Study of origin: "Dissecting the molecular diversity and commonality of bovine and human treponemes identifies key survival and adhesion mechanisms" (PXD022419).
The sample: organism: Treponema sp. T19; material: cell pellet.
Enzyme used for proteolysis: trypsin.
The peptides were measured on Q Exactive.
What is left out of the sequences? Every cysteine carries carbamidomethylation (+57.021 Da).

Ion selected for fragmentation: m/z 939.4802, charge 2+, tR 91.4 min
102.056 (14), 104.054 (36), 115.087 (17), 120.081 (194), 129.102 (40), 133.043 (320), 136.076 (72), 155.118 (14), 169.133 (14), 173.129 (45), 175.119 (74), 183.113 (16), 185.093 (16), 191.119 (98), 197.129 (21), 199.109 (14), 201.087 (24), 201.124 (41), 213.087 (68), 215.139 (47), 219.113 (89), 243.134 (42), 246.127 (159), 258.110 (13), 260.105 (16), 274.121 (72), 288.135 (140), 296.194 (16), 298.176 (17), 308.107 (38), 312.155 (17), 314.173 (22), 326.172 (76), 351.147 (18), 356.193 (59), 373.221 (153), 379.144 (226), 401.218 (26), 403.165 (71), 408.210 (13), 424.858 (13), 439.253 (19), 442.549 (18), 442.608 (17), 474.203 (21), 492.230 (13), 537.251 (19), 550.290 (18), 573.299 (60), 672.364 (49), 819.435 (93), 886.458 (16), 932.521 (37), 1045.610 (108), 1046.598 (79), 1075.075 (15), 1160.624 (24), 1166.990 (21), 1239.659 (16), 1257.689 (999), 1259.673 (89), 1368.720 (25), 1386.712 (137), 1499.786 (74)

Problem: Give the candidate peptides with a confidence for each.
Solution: AFCLEPDLLFVAEPTR
Confidence: near certain

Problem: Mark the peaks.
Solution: 175.119: y1+, 373.221: y3+, 573.299: y5+, 672.364: y6+, 819.435: y7+, 932.521: y8+, 1045.610: y9+, 1160.624: y10+, 1257.689: y11+, 1386.712: y12+, 1499.786: y13+, 219.113: b2+, 379.144: b3+, 492.230: b4+, 356.193: y3-NH3+, 1239.659: y11-H2O+, 1368.720: y12-H2O+, 191.119: a2+, 351.147: a3+, 185.093: int(PD-CO), 199.109: int(PT), 201.087: int(AE), 213.087: int(PD), 215.139: int(LE-CO), 243.134: int(LE), 246.127: int(CL-CO), 274.121: int(CL), 308.107: int(FC), 326.172: int(PDL), 403.165: int(CLE), 439.253: int(PDLL), 102.056: E immonium, 120.081: F immonium, 133.043: C(cam) immonium

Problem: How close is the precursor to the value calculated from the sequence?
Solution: Calc. m/z 939.4769, error +3.5 ppm.

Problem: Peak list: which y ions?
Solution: y1, y3, y5, y6, y7, y8, y9, y10, y11, y12 and y13.

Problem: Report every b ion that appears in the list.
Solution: b2, b3 and b4.